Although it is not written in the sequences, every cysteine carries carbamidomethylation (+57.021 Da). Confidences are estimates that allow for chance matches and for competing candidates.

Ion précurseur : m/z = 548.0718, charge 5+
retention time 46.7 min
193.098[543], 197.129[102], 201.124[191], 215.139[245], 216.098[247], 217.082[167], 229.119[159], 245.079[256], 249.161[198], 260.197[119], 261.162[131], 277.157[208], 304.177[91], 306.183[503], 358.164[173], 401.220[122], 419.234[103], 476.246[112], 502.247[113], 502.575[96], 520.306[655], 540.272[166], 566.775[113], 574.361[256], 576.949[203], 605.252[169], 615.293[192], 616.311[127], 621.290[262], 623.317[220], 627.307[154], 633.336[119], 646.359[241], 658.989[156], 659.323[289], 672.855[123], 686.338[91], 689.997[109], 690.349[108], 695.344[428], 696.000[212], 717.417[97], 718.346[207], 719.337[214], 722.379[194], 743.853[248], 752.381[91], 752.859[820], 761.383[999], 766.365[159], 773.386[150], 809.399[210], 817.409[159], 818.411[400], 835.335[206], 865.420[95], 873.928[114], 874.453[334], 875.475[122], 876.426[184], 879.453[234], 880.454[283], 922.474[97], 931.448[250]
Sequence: LGFTQSQIDEIDHDYERDGLKEK
P(correct): 0.90
Modifications: none
Theoretical neutral mass: 2735.3039 Da
Precursor mass error: +6.8 ppm
Bond coverage: 8 of 22
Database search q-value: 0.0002
Measured neutral mass: 2735.323 Da
Residues the ladder does not order: L1-T4, Q5-Q7, H13-D18, G19-K23
Fragment annotation:
358.164: IDE internal
401.220: b4-18
419.234: b4
502.247: y12(3+)
574.361: y5
616.311: b6-18
621.290: y15(3+)
658.989: y16(3+)
659.323: y16(3+)+i
686.338: y11-18(2+)
695.344: y11(2+)
743.853: y12-18(2+)
752.859: y12(2+)
773.386: y19(3+)
809.399: y13(2+)
865.420: y14-17(2+)
873.928: y14(2+)
875.475: b8
931.448: y15(2+)

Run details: The analysed material came from Homo sapiens. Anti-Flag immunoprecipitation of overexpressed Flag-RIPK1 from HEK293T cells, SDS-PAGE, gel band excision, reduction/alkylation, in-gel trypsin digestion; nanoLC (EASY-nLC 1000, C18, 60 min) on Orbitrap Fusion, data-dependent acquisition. Recorded for this sample: strain: HEK293T; material: cells; genotype: overexpression of Flag-tagged human RIPK1; treatment: anti-Flag pull-down of Flag-RIPK1; extract: anti-Flag immunoprecipitate, in-gel tryptic digest. Enzyme: trypsin. MS instrument: Orbitrap Fusion | fragmentation: HCD.